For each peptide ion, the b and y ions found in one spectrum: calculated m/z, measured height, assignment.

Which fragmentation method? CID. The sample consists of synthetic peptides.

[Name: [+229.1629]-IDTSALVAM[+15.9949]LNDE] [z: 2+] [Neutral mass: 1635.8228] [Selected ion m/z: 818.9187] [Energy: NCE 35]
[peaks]
1) 263.09 ... 1 <y2>
2) 343.25 ... 2 <b1>
3) 377.13 ... 5 <y3>
4) 458.28 ... 2 <b2>
5) 490.21 ... 16 <y4>
6) 559.33 ... 3 <b3>
7) 637.25 ... 22 <y5>
8) 646.36 ... 6 <b4>
9) 708.29 ... 72 <y6>
10) 717.40 ... 21 <b5>
11) 807.36 ... 14 <y7>
12) 830.48 ... 26 <b6>
13) 920.44 ... 13 <y8>
14) 929.55 ... 100 <b7>
15) 991.48 ... 3 <y9>
16) 1000.59 ... 31 <b8>
17) 1078.51 ... 2 <y10>
18) 1147.62 ... 23 <b9>
19) 1179.56 ... 1 <y11>
20) 1260.71 ... 12 <b10>
21) 1294.58 ... 2 <y12>
22) 1374.75 ... 1 <b11>
//

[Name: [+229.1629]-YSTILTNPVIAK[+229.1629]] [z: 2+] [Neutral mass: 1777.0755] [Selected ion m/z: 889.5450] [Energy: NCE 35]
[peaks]
1) 376.28 ... 22 <y1>
2) 393.23 ... 13 <b1>
3) 447.31 ... 34 <y2>
4) 480.27 ... 11 <b2>
5) 560.40 ... 29 <y3>
6) 581.31 ... 33 <b3>
7) 599.39 ... 1 <y9²⁺>
8) 649.92 ... 7 <y10²⁺>
9) 659.47 ... 5 <y4>
10) 693.43 ... 5 <y11²⁺>
11) 694.40 ... 56 <b4>
12) 756.52 ... 100 <y5>
13) 807.48 ... 61 <b5>
14) 870.56 ... 40 <y6>
15) 908.53 ... 31 <b6>
16) 971.61 ... 56 <y7>
17) 1022.57 ... 63 <b7>
18) 1084.69 ... 57 <y8>
19) 1119.62 ... 5 <b8>
20) 1197.78 ... 15 <y9>
21) 1218.69 ... 19 <b9>
22) 1298.82 ... 10 <y10>
23) 1331.78 ... 19 <b10>
24) 1385.86 ... 19 <y11>
25) 1402.81 ... 11 <b11>
//

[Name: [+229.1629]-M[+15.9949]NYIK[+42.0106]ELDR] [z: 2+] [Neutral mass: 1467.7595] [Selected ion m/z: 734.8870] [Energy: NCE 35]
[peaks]
1) 290.15 ... 6 <y2>
2) 377.21 ... 15 <b1>
3) 403.23 ... 52 <y3>
4) 469.25 ... 7 <b5²⁺>
5) 489.77 ... 3 <y7²⁺>
6) 491.25 ... 8 <b2>
7) 532.27 ... 16 <y4>
8) 533.78 ... 5 <b6²⁺>
9) 546.79 ... 9 <y8²⁺>
10) 590.32 ... 15 <b7²⁺>
11) 647.83 ... 5 <b8²⁺>
12) 654.31 ... 22 <b3>
13) 767.40 ... 36 <b4>
14) 815.46 ... 23 <y6>
15) 937.50 ... 33 <b5>
16) 978.53 ... 18 <y7>
17) 1066.54 ... 43 <b6>
18) 1092.57 ... 42 <y8>
19) 1179.63 ... 17 <b7>
20) 1294.66 ... 100 <b8>
//

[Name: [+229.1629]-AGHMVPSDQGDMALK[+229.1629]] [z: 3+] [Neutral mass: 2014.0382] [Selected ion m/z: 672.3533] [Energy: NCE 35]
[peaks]
1) 248.15 ... 7 <b3²⁺>
2) 301.21 ... 13 <b1>
3) 313.67 ... 5 <b4²⁺>
4) 346.22 ... 1 <y4²⁺>
5) 358.23 ... 5 <b2>
6) 363.20 ... 5 <b5²⁺>
7) 376.28 ... 26 <y1>
8) 403.74 ... 1 <y5²⁺>
9) 411.73 ... 1 <b6²⁺>
10) 455.24 ... 3 <b7²⁺>
11) 489.36 ... 24 <y2>
12) 495.29 ... 7 <b3>
13) 496.28 ... 3 <y7²⁺>
14) 512.76 ... 12 <b8²⁺>
15) 553.79 ... 2 <y8²⁺>
16) 560.40 ... 19 <y3>
17) 576.79 ... 27 <b9²⁺>
18) 597.31 ... 7 <y9²⁺>
19) 605.30 ... 10 <b10²⁺>
20) 626.33 ... 14 <b4>
21) 645.83 ... 100 <y10²⁺>
22) 662.81 ... 46 <b11²⁺>
23) 691.44 ... 14 <y4>
24) 695.37 ... 6 <y11²⁺>
25) 725.40 ... 52 <b5>
26) 728.33 ... 21 <b12²⁺>
27) 760.89 ... 2 <y12²⁺>
28) 763.85 ... 35 <b13²⁺>
29) 806.46 ... 7 <y5>
30) 820.39 ... 16 <b14²⁺>
31) 822.45 ... 5 <b6>
32) 829.42 ... 6 <y13²⁺>
33) 857.93 ... 4 <y14²⁺>
34) 863.49 ... 12 <y6>
35) 909.48 ... 3 <b7>
36) 991.54 ... 5 <y7>
37) 1024.51 ... 4 <b8>
38) 1106.57 ... 1 <y8>
39) 1152.57 ... 4 <b9>
40) 1193.60 ... 1 <y9>
41) 1290.66 ... 3 <y10>
//

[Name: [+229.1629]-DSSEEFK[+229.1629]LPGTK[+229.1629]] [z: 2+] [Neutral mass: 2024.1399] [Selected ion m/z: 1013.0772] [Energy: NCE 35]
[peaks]
1) 345.20 ... 5 <b1>
2) 376.28 ... 11 <y1>
3) 432.23 ... 2 <b2>
4) 477.32 ... 7 <y2>
5) 519.26 ... 2 <b3>
6) 534.34 ... 6 <y3>
7) 551.37 ... 2 <y6²⁺>
8) 624.91 ... 11 <y7²⁺>
9) 631.40 ... 100 <y4>
10) 641.34 ... 7 <b7²⁺>
11) 648.30 ... 11 <b4>
12) 689.43 ... 9 <y8²⁺>
13) 697.88 ... 7 <b8²⁺>
14) 744.48 ... 27 <y5>
15) 746.41 ... 2 <b9²⁺>
16) 753.95 ... 4 <y9²⁺>
17) 774.92 ... 1 <b10²⁺>
18) 777.35 ... 16 <b5>
19) 797.47 ... 5 <y10²⁺>
20) 825.44 ... 7 <b11²⁺>
21) 840.98 ... 100 <y11²⁺>
22) 924.41 ... 13 <b6>
23) 1101.74 ... 11 <y6>
24) 1248.81 ... 16 <y7>
25) 1281.67 ... 52 <b7>
26) 1377.85 ... 9 <y8>
27) 1394.76 ... 89 <b8>
28) 1491.81 ... 1 <b9>
29) 1506.89 ... 2 <y9>
30) 1548.83 ... 3 <b10>
31) 1593.93 ... 2 <y10>
32) 1649.88 ... 5 <b11>
33) 1680.96 ... 9 <y11>
//

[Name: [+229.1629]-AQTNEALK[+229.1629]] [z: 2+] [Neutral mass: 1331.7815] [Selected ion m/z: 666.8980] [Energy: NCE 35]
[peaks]
1) 301.21 ... 23 <b1>
2) 345.22 ... 1 <y4²⁺>
3) 376.28 ... 68 <y1>
4) 402.24 ... 3 <y5²⁺>
5) 429.27 ... 30 <b2>
6) 452.77 ... 1 <y6²⁺>
7) 489.36 ... 30 <y2>
8) 516.80 ... 2 <y7²⁺>
9) 530.31 ... 19 <b3>
10) 560.40 ... 67 <y3>
11) 644.36 ... 100 <b4>
12) 689.44 ... 15 <y4>
13) 773.40 ... 49 <b5>
14) 803.48 ... 27 <y5>
15) 844.44 ... 42 <b6>
16) 904.53 ... 34 <y6>
17) 957.52 ... 45 <b7>
18) 1032.59 ... 30 <y7>
//

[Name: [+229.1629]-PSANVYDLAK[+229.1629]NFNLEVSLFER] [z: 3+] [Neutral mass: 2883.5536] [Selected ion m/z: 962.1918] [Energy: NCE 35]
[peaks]
1) 304.16 ... 2 <y2>
2) 326.18 ... 1 <y5²⁺>
3) 375.71 ... 3 <y6²⁺>
4) 414.26 ... 11 <b2>
5) 451.23 ... 4 <y3>
6) 485.29 ... 12 <b3>
7) 496.77 ... 1 <y8²⁺>
8) 564.31 ... 6 <y4>
9) 599.34 ... 28 <b4>
10) 627.33 ... 2 <y10²⁺>
11) 651.35 ... 18 <y5>
12) 684.35 ... 3 <y11²⁺>
13) 698.40 ... 25 <b5>
14) 750.41 ... 41 <y6>
15) 759.44 ... 28 <b10²⁺>
16) 816.46 ... 43 <b11²⁺>
17) 861.47 ... 22 <b6>
18) 862.98 ... 25 <y12²⁺>
19) 879.46 ... 23 <y7>
20) 890.00 ... 23 <b12²⁺>
21) 898.50 ... 40 <y13²⁺>
22) 947.02 ... 54 <b13²⁺>
23) 955.04 ... 27 <y14²⁺>
24) 976.49 ... 100 <b7>
25) 992.54 ... 15 <y8>
26) 1003.56 ... 28 <b14²⁺>
27) 1012.55 ... 12 <y15²⁺>
28) 1068.08 ... 33 <b15²⁺>
29) 1089.58 ... 17 <b8>
30) 1094.09 ... 11 <y16²⁺>
31) 1106.58 ... 17 <y9>
32) 1117.61 ... 33 <b16²⁺>
33) 1143.62 ... 22 <y17²⁺>
34) 1160.61 ... 27 <b9>
35) 1200.64 ... 21 <y18²⁺>
36) 1217.67 ... 9 <b18²⁺>
37) 1236.16 ... 7 <y19²⁺>
38) 1253.65 ... 14 <y10>
39) 1279.68 ... 17 <y20²⁺>
40) 1291.21 ... 11 <b19²⁺>
41) 1355.73 ... 61 <b20²⁺>
42) 1367.70 ... 27 <y11>
43) 1724.95 ... 2 <y12>
44) 1909.07 ... 2 <y14>
//

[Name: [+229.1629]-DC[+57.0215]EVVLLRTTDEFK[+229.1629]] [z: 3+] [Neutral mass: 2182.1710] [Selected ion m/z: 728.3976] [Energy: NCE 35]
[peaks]
1) 345.20 ... 5 <b1>
2) 376.28 ... 6 <y1>
3) 505.23 ... 2 <b2>
4) 523.34 ... 12 <y2>
5) 563.31 ... 1 <y7²⁺>
6) 607.84 ... 8 <b8²⁺>
7) 619.85 ... 1 <y8²⁺>
8) 634.27 ... 15 <b3>
9) 652.39 ... 43 <y3>
10) 658.37 ... 1 <b9²⁺>
11) 676.39 ... 3 <y9²⁺>
12) 708.89 ... 2 <b10²⁺>
13) 733.34 ... 6 <b4>
14) 766.40 ... 100 <b11²⁺>
15) 767.41 ... 30 <y4>
16) 775.46 ... 11 <y11²⁺>
17) 830.92 ... 13 <b12²⁺>
18) 832.41 ... 15 <b5>
19) 839.98 ... 2 <y12²⁺>
20) 868.46 ... 5 <y5>
21) 904.46 ... 5 <b13²⁺>
22) 920.00 ... 15 <y13²⁺>
23) 945.49 ... 7 <b6>
24) 969.51 ... 10 <y6>
25) 1058.58 ... 3 <b7>
//

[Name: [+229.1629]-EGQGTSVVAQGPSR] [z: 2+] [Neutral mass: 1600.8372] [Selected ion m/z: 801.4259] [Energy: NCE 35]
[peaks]
1) 359.21 ... 38 <b1>
2) 416.23 ... 38 <b2>
3) 544.29 ... 37 <b3>
4) 601.31 ... 15 <b4>
5) 615.32 ... 45 <y6>
6) 622.32 ... 5 <y13²⁺>
7) 702.36 ... 18 <b5>
8) 714.39 ... 34 <y7>
9) 789.39 ... 17 <b6>
10) 813.46 ... 13 <y8>
11) 888.46 ... 56 <b7>
12) 900.49 ... 30 <y9>
13) 987.53 ... 72 <b8>
14) 1001.54 ... 17 <y10>
15) 1058.57 ... 100 <b9>
16) 1186.63 ... 53 <b10>
17) 1243.65 ... 83 <b11>
18) 1427.73 ... 12 <b13>
//

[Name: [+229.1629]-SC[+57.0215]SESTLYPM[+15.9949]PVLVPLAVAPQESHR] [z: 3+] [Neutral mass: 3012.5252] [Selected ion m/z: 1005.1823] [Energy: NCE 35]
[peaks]
1) 377.19 ... 2 <y6²⁺>
2) 399.21 ... 1 <y3>
3) 412.70 ... 4 <y7²⁺>
4) 462.24 ... 1 <y8²⁺>
5) 554.30 ... 13 <y10²⁺>
6) 602.83 ... 23 <y11²⁺>
7) 652.36 ... 4 <y12²⁺>
8) 693.31 ... 2 <b4>
9) 708.90 ... 2 <y13²⁺>
10) 753.36 ... 23 <y6>
11) 780.34 ... 1 <b5>
12) 806.96 ... 10 <y15²⁺>
13) 824.40 ... 23 <y7>
14) 881.39 ... 5 <b6>
15) 923.47 ... 13 <y8>
16) 929.01 ... 38 <y17²⁺>
17) 994.47 ... 17 <b7>
18) 1107.59 ... 2 <y10>
19) 1157.53 ... 100 <b8>
20) 1161.12 ... 1 <y21²⁺>
21) 1204.64 ... 100 <y11>
22) 1254.59 ... 1 <b9>
23) 1303.71 ... 12 <y12>
24) 1401.62 ... 19 <b10>
25) 1416.80 ... 7 <y13>
26) 1420.21 ... 2 <b24²⁺>
27) 1597.74 ... 2 <b12>
28) 1612.92 ... 5 <y15>
29) 1710.83 ... 2 <b13>
30) 1809.90 ... 11 <b14>
31) 1857.01 ... 2 <y17>
//

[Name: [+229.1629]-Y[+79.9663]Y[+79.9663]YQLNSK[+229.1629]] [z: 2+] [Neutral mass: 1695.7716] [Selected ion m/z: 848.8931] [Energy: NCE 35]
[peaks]
1) 376.28 ... 63 <y1>
2) 463.31 ... 92 <y2>
3) 473.20 ... 77 <b1>
4) 577.35 ... 100 <y3>
5) 612.80 ... 2 <y7²⁺>
6) 690.43 ... 97 <y4>
7) 716.23 ... 26 <b2>
8) 818.49 ... 39 <y5>
9) 879.29 ... 41 <b3>
10) 981.56 ... 28 <y6>
11) 1007.35 ... 89 <b4>
12) 1120.44 ... 82 <b5>
13) 1224.59 ... 25 <y7>
14) 1234.48 ... 93 <b6>
15) 1321.51 ... 19 <b7>
//